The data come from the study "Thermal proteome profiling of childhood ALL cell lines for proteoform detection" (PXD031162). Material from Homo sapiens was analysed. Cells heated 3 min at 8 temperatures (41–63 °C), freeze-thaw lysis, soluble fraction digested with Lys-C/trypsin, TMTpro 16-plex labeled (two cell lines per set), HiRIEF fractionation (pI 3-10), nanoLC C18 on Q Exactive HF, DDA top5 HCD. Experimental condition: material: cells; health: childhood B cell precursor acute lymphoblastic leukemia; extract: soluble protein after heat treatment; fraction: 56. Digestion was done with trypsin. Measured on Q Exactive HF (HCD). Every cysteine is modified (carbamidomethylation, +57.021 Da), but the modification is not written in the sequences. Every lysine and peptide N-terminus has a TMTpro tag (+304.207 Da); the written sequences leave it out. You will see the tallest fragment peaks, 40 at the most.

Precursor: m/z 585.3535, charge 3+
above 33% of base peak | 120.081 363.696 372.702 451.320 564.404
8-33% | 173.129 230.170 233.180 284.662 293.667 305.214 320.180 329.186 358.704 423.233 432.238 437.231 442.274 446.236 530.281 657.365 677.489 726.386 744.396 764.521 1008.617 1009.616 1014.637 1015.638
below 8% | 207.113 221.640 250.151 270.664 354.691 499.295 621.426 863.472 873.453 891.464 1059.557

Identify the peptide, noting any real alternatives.
1. HGSASFVSLLK | 99%

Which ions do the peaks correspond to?
363.696 [b5-H2O++], 451.320 [y1], 564.404 [y2], 372.702 [b5++], 120.081 [imm F], 764.521 [y4], 293.667 [b3++], 437.231 [b6-H2O++], 329.186 [b4++], 530.281 [b8-H2O++], 726.386 [b5-H2O], 320.180 [b4-H2O++], 744.396 [b5], 442.274 [b1], 657.365 [b4], 677.489 [y3], 305.214 [whole tag], 446.236 [b6++], 284.662 [b3-H2O++], 891.464 [b6], 221.640 [b1++], 499.295 [b2], 250.151 [b2++], 873.453 [b6-H2O], 1059.557 [b8-H2O], 863.472 [a6]

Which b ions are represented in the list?
b1, b2, b3, b4, b5 and b6.

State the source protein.
CDKN2A-interacting protein (CDKN2AIP, Q9NXV6), residues 239 to 249.

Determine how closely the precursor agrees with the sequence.
The calculated m/z comes out at 585.3534, for an error of +0.2 ppm.